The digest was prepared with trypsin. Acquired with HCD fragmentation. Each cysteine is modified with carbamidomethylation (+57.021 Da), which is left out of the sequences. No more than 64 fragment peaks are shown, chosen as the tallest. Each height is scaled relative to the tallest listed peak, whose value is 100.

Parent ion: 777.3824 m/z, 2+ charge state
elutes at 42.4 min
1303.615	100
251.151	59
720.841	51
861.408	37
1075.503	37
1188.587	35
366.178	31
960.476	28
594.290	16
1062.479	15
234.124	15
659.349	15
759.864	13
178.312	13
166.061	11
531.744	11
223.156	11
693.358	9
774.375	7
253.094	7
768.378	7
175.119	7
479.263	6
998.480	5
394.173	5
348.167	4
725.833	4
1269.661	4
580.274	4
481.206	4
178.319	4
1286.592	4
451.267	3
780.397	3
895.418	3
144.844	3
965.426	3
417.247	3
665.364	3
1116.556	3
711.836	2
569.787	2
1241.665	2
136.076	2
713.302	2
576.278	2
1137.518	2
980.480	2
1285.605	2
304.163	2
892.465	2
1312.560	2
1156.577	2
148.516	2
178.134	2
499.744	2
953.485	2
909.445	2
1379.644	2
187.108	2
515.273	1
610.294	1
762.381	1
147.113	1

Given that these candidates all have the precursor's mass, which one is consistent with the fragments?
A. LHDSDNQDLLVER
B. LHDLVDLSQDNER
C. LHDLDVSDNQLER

C. Matched ions (b and y): 9 for A, 12 for B and 20 for C.

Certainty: 99%
Annotation: 175.119: y1, 187.108: internal VS, 223.156: a2, 251.151: b2, 253.094: internal HD, 304.163: y2, 348.167: b3-H2O, 366.178: b3, 417.247: y3, 451.267: a4, 479.263: b4, 481.206: internal HDLD, 576.278: b5-H2O, 594.290: b5, 659.349: y5, 665.364: a6, 693.358: b6, 711.836: y12-H2O^2+, 720.841: y12^2+, 762.381: b7-H2O, 768.378: prec-H2O^2+, 774.375: y6, 780.397: b7, 861.408: y7, 895.418: b8, 960.476: y8, 1075.503: y9, 1137.518: b10, 1188.587: y10, 1285.605: y11-H2O, 1286.592: y11-NH3, 1303.615: y11, 1379.644: b12